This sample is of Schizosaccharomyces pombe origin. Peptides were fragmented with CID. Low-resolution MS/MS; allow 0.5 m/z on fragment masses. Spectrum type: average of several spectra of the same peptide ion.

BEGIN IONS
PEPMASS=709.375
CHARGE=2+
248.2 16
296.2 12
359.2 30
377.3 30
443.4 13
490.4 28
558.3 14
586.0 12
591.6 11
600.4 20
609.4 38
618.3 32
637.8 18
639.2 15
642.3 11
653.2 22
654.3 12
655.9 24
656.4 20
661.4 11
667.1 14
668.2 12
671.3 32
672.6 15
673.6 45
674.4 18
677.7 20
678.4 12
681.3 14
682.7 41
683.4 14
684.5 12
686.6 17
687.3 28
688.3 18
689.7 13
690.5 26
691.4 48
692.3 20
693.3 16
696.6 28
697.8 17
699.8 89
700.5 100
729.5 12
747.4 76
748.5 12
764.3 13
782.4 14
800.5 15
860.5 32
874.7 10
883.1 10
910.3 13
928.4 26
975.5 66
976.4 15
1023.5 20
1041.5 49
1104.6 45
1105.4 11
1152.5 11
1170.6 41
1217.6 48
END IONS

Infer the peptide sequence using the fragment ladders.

In neutral form, the 2+ precursor at m/z 709.375 has a mass of 1416.735 Da.

The y series goes from the C-terminus, and its starting value is water plus a proton (19.018):
y2 248.2: +229.2 = tentatively D + N, or K/Q + T, order unknown
y3 377.3: +129.1 = E
y4 490.4: +113.1 = L/I
y5 618.3: +127.9 = K/Q
y6 747.4: +129.1 = E
y7 860.5: +113.1 = L/I
y8 975.5: +115.0 = D
y9 1104.6: +129.1 = E
y10 1217.6: +113.0 = L/I
Delta (MH+ - last y): 200.1 = tentatively A + E, or C + P, or L/I + S, or T + V, order unknown

b ions read from the N-terminal end; the starting point is a proton (1.007):
b 443.4: +442.4 = a gap, not read here
b 558.3: +114.9 = D
b 671.3: +113.0 = L/I
b 800.5: +129.2 = E
b 928.4: +127.9 = K/Q
b 1041.5: +113.1 = L/I
b 1170.6: +129.1 = E
From: last b ion; to: whole peptide (MH+ - H2O); difference: 229.1 = tentatively D + N, or K/Q + T, order unknown

What the steps support is (200.1 Da)LEDLE(K/Q)LE(229.2 Da); they leave the rest open. I and L are not distinguished.

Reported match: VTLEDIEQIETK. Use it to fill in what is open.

200.1: VT, 200.116 by calculation
229.2: TK, 229.143 by calculation
The whole peptide comes to 1416.735 Da, against 1416.735 measured.

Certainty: almost certain
Peaks accounted for: y2 = 248.2; b3-H2O = 296.2; y3 = 377.3; b4 = 443.4; y4 = 490.4; b5 = 558.3; y5-H2O or y10-H2O++ = 600.4; y10++ = 609.4; y5 = 618.3; b6 = 671.3; precursor-H2O++ = 700.5; y6 = 747.4; y6 13C = 748.5; b7-H2O = 782.4; b7 = 800.5; y7 = 860.5; b8 = 928.4; y8 = 975.5; y8 13C = 976.4; b9-H2O = 1023.5; b9 = 1041.5; y9 = 1104.6; y9 13C = 1105.4; b10-H2O = 1152.5; b10 = 1170.6; y10 = 1217.6